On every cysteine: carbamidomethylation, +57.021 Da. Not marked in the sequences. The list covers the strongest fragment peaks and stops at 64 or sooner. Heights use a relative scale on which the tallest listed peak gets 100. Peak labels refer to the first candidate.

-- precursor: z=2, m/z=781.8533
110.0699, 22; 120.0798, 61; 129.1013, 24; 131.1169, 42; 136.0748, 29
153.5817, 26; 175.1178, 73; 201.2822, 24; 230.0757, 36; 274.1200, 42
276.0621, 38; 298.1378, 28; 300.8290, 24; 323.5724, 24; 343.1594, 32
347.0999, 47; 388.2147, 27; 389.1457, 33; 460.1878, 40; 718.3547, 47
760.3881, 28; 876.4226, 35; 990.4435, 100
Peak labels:
175.1178: y1 +R
760.3881: y6
990.4435: y8 +DD
274.1200: b2 +LC
389.1457: b3 +D
460.1878: b4 +A
276.0621: internal CD
347.0999: internal CDA
110.0699: imm. H
120.0798: imm. F
Candidate peptides:
#1 LCDAIDDVMAFHR, 0.99
Mods: only the fixed ones
Elemental formula: C66H103N19O21S2
Calculated mass: 1561.7017 Da
Matched intensity: 55%
Protein's organism: Nitrospira moscoviensis
Precursor neutral mass: 1561.692 Da

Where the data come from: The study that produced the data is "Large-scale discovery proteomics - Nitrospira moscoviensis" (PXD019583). Organism of origin: Nitrospira moscoviensis. The sample: run type: fraction series; strain: M-1; genome: NZ_CP011801.1; material: cells; medium: NOB mineral salts medium with nitrite; setting: membrane bioreactor, steady state; extract: soluble protein fraction, high pH reversed-phase fractionated; fraction: high pH fraction 5. Digestion enzyme: trypsin. Instrument for these spectra: Q Exactive.